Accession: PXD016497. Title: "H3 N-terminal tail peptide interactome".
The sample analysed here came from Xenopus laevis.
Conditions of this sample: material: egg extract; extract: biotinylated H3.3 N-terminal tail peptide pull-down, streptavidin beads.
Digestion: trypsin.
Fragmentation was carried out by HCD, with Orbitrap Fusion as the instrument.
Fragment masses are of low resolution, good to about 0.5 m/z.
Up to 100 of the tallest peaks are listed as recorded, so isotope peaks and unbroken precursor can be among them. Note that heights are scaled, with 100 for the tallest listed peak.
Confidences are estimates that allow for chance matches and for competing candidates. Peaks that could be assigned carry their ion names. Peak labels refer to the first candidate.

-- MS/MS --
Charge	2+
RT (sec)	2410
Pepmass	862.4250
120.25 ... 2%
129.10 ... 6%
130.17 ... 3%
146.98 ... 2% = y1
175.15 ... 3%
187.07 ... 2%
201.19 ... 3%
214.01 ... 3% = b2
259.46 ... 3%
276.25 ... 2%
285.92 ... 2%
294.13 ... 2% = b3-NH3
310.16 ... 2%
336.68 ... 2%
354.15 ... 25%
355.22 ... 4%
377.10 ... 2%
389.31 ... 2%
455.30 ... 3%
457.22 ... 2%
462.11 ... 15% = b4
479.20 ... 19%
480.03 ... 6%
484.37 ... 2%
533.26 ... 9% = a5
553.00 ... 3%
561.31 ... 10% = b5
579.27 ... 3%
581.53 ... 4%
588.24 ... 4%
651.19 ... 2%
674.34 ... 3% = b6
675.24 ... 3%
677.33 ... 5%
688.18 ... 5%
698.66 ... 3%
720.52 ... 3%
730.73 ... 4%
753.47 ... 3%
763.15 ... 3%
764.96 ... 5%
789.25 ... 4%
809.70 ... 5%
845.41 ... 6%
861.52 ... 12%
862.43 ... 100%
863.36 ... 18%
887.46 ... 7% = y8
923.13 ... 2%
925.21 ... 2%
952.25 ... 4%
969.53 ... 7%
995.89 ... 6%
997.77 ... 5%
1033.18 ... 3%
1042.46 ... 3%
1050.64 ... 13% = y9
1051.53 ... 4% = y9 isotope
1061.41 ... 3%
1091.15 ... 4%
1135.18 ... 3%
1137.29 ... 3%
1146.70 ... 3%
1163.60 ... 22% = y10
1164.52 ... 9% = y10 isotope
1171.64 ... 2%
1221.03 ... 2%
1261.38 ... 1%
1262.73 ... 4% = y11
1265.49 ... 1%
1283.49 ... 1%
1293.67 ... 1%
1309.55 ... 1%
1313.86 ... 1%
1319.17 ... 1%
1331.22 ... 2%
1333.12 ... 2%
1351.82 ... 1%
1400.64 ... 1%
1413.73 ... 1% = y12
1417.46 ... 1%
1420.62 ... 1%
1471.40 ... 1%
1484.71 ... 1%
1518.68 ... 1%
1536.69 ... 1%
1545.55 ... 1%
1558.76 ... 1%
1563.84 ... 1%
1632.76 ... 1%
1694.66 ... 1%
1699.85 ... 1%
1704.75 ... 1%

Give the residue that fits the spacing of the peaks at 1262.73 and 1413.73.
They sit 151.00 apart, and that matches cysteine (C) with trioxidation (residue mass 150.99).

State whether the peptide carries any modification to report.
Yes, this peptide has trioxidation on C4.

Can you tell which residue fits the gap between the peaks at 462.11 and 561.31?
It works out to 99.20, which fits valine (V) (residue mass 99.07).

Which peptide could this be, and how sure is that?
RGPC(+47.98)VIYNENNGLVK, 90%

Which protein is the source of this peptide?
Large ribosomal subunit protein uL4A (rpl4-a, P08429), residues 209 to 223.

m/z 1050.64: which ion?
What appears at m/z 1050.64 is y9, namely the last 9 residues (YNENNGLVK), charge 1+.

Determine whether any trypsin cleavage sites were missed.
Yes; the enzyme missed 1, after R1.

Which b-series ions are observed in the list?
b2, b4, b5 and b6.